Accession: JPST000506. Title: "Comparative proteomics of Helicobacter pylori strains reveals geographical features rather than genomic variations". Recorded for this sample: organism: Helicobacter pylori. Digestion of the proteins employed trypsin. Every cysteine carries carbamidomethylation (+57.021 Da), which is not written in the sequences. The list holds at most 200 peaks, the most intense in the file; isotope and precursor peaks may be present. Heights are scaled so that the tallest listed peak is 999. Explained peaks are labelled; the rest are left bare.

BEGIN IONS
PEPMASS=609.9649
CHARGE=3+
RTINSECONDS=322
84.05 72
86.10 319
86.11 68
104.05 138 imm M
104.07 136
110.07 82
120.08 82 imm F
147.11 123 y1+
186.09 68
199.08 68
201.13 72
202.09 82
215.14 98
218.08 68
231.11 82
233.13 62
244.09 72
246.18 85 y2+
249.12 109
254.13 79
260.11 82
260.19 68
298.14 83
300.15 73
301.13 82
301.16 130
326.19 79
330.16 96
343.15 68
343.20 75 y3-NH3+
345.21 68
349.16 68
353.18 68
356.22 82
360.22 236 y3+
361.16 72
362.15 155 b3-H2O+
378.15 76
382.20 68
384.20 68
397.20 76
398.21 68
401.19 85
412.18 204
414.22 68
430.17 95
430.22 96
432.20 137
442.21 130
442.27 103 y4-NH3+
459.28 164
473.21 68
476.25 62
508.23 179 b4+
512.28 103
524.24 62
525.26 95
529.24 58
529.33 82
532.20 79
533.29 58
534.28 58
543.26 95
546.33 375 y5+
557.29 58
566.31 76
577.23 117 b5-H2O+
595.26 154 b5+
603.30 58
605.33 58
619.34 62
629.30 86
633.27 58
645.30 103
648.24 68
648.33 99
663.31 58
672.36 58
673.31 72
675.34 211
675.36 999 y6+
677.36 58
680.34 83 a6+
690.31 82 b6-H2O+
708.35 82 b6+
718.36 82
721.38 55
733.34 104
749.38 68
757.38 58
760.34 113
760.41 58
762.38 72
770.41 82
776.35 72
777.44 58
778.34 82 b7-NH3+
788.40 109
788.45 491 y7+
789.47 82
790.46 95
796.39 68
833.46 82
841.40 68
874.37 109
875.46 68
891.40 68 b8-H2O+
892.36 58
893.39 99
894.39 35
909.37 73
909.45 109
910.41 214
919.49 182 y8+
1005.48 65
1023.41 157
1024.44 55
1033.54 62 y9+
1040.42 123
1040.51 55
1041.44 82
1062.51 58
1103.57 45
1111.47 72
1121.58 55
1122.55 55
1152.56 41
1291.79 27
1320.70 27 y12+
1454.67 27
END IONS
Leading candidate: FTMQSISNMLESVNVK
Confidence: 0.99
Molecular formula: C78H130N20O26S2
Error: -9.7 ppm
Share of listed intensity explained: 31%
Bonds covered: 11 of 15
From protein: Flagellar P-ring protein (flgI, O25028)
Organism: Helicobacter pylori
Observed mass: 1826.873 Da
Order taken from the database: F1-Q4, S12-V13